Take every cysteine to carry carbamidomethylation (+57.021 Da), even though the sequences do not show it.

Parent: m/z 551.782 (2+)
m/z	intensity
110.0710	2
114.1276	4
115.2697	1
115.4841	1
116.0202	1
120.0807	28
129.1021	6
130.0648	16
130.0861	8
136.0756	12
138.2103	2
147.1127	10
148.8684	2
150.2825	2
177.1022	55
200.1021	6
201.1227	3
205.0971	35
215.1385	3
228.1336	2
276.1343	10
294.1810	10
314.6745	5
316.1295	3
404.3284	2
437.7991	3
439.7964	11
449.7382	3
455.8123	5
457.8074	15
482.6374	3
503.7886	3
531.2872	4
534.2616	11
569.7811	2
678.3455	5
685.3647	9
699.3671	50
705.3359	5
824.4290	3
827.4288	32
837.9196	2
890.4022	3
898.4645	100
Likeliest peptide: GFAQYELFK (0.99)
Modified residues: none | Theoretical neutral mass: 1101.5495 Da | From protein: Protein zwilch homolog (ZWILCH, Q9H900) | Protein positions: 202-210 | Order not fixed by the main ion series: G1-F2, Y5-L7
Fragment matches:
  147.1127 y1
  294.1810 y2
  699.3671 y5
  827.4288 y6
  898.4645 y7
  449.7382 y7++
  205.0971 b2
  276.1343 b3
  129.1021 y1-H2O
  130.0861 y1-NH3
  177.1022 a2
  200.1021 int. AQ
  120.0807 imm. F
  136.0756 imm. Y

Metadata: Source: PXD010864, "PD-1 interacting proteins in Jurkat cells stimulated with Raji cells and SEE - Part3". This one is from Homo sapiens. The sample: strain: Jurkat T cells with Raji B cells; material: cell lysate; extract: Strep-Tactin affinity purification of PD-1 complexes. Protease for the digest: trypsin. Analysis was carried out on Orbitrap Fusion Lumos. The peak lists were processed by MaxQuant, which moves fragments of known charge to their 1+ m/z.